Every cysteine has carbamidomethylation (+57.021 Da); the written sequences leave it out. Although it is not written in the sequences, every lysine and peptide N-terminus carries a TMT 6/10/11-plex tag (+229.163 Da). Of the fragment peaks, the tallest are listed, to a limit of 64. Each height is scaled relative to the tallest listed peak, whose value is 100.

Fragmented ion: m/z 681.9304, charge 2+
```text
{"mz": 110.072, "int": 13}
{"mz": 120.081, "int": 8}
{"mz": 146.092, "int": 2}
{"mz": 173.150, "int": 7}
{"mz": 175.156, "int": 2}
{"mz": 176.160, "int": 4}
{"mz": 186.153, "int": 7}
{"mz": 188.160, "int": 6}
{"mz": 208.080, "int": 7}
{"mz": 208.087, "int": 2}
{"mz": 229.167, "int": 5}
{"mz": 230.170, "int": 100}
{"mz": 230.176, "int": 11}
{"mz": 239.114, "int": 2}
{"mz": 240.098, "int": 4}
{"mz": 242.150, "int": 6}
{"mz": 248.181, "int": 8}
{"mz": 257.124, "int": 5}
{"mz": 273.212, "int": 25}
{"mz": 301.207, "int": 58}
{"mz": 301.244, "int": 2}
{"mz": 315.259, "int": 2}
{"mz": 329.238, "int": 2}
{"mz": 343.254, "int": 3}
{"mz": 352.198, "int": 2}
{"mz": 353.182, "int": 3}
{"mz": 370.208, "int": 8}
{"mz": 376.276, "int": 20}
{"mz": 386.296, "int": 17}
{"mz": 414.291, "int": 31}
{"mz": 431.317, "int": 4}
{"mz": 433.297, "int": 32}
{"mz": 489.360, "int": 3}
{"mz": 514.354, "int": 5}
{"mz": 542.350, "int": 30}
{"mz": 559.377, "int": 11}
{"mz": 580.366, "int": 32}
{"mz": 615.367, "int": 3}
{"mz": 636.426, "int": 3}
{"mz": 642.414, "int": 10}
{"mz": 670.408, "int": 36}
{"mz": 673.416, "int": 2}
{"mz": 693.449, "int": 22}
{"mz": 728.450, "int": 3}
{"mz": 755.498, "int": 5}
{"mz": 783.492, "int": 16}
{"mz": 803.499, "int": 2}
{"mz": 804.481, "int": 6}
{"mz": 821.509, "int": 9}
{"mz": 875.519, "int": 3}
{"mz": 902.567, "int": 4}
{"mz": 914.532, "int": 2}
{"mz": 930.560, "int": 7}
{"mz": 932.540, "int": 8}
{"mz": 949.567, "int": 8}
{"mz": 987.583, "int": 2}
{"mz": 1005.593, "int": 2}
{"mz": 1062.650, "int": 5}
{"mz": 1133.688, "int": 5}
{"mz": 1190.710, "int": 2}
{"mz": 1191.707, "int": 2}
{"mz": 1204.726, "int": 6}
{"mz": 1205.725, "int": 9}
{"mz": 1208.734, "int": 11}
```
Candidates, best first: {"AIQQLFGK": "99%"}
Modified residues: only the fixed ones
Formula: C58[13C]8H109N13[15N]2O15
Calculated mass: 1361.8437 Da
Taxon: Homo sapiens
Precursor neutral mass: 1361.846 Da
Fragment annotation: 376.276 y(1), 433.297 y(2), 580.366 y(3), 693.449 y(4), 821.509 y(5), 949.567 y(6), 1062.650 y(7), 301.207 b(1), 414.291 b(2), 542.350 b(3), 670.408 b(4), 783.492 b(5), 930.560 b(6), 987.583 b(7), 804.481 y(5)-NH3, 932.540 y(6)-NH3, 273.212 a(1), 386.296 a(2), 514.354 a(3), 642.414 a(4), 755.498 a(5), 902.567 a(6), 673.416 prec-NH3^2, 242.150 internal IQ, 257.124 internal QQ, 370.208 internal IQQ, 120.081 immonium F, 230.170 intact tag

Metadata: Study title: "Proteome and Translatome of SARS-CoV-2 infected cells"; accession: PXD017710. The biological source of the sample is Homo sapiens. Experimental condition: run type: fraction series; material: cells; fraction: 8. The protease used was trypsin. The fragmentation method was HCD, and the measurements were made on Q Exactive HF.